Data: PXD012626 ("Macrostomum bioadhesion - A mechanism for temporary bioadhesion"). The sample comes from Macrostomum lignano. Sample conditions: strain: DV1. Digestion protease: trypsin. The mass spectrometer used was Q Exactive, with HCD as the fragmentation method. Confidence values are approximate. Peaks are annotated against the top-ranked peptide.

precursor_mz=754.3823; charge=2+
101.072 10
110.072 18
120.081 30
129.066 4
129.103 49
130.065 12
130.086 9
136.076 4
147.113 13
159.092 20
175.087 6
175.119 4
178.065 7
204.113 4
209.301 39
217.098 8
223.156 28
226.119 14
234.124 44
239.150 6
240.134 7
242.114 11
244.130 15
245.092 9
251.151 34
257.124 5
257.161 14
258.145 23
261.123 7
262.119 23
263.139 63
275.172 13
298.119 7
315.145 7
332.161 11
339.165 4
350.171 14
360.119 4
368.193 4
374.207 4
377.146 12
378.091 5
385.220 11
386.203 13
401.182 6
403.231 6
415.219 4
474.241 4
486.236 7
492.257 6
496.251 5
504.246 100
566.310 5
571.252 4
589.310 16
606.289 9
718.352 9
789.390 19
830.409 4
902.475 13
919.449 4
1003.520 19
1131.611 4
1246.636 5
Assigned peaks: {"y1 +K": 147.113, "y2 +Q": 275.172, "y3 +Q": 403.231, "y4 +W": 589.310, "y5 +E": 718.352, "y6 +A": 789.390, "y7 +L": 902.475, "y8 +T": 1003.520, "y9 +K": 1131.611, "y9++": 566.310, "y10 +D": 1246.636, "b2 +NF": 262.119, "b3 +D": 377.146, "b5 +KT": 606.289, "b8 +LAE": 919.449, "y1-H2O": 129.103, "y1-NH3": 130.086, "y2-H2O": 257.161, "y2-NH3": 258.145, "y3-H2O": 385.220, "y3-NH3": 386.203, "b2-NH3": 245.092, "b3-NH3": 360.119, "a2": 234.124, "internal TLAE": 415.219, "immonium Q": 101.072, "immonium F": 120.081, "immonium W": 159.092}
Matches:
  NFDKTLAEWQQK (0.99)
Calculated mass: 1506.7467 Da
Share of listed intensity explained: 46%
Backbone bonds with an ion: 10 of 11
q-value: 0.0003
Measured neutral mass: 1506.750 Da
Order not shown by the fragments: N1-F2